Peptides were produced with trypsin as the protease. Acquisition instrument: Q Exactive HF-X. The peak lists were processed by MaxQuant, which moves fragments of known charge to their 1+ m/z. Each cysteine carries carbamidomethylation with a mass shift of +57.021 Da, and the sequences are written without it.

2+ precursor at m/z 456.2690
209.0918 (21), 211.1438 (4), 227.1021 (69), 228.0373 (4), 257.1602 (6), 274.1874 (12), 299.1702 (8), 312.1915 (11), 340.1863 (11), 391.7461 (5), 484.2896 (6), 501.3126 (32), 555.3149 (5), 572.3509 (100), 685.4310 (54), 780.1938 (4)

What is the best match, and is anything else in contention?
PLEANLVR
ID confidence: 98%

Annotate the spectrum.
274.1874 y2
501.3126 y4
572.3509 y5
211.1438 b2
340.1863 b3
257.1602 y2-17
484.2896 y4-17
312.1915 a3
299.1702 internal ANL

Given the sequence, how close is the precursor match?
The m/z calculates to 456.2691, so the error is -0.2 ppm.

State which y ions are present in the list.
y2, y4 and y5.

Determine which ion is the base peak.
m/z 572.3509 corresponds to y5, i.e. the last 5 residues (ANLVR), charge 1+.